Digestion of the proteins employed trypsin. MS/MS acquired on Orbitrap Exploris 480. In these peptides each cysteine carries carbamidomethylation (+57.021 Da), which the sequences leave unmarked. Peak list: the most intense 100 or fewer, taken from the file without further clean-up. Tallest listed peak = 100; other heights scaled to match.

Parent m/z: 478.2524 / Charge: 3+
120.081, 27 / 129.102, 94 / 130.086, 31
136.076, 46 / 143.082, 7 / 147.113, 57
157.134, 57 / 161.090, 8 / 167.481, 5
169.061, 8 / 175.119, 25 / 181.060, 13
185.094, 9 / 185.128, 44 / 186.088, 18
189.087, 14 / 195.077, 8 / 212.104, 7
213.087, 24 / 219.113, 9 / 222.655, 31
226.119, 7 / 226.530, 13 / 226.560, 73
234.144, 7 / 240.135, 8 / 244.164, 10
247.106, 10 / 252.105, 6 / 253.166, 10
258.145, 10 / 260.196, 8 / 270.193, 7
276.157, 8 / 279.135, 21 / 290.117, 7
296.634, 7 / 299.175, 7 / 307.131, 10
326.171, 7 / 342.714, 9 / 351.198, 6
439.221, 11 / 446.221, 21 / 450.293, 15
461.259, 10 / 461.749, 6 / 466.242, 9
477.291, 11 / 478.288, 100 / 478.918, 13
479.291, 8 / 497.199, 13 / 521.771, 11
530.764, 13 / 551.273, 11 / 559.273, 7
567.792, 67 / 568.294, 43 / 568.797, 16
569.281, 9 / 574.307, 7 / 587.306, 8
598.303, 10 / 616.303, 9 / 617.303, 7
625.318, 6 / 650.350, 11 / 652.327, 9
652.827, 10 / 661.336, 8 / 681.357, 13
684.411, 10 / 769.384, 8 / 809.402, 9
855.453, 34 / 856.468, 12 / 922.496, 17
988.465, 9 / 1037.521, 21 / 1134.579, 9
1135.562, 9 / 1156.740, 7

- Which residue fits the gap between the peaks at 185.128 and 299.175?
  Between the peaks lies a gap of 114.047, matching asparagine (N), for which the residue mass is 114.043.

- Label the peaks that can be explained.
  147.113 (y1 +K), 276.157 (y2 +E), 439.221 (y3 +Y), 681.357 (y5 +NK), 809.402 (y6 +Q), 922.496 (y7 +L), 461.749 (y7 2+), 1037.521 (y8 +D), 1134.579 (y9 +P), 567.792 (y9 2+), 185.128 (b2 +LA), 299.175 (b3 +N), 129.102 (y1-H2O), 130.086 (y1-NH3), 258.145 (y2-H2O), 559.273 (y9-NH3 2+), 616.303 (y10-NH3 2+), 157.134 (a2), 326.171 (PDL internal), 136.076 (Imm-Y), 568.294 (y9 2+ 13C), 568.797 (y9 2+ 13C2)

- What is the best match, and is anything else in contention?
  LANPDLQNKYEK
Confidence: firm, 99%

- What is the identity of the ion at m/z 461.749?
  m/z 461.749 is y7 2+: the last 7 residues (LQNKYEK), charge 2+.

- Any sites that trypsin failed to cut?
  Total missed: 1 (after K9).

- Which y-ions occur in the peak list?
  y1, y2, y3, y5, y6, y7, y8 and y9.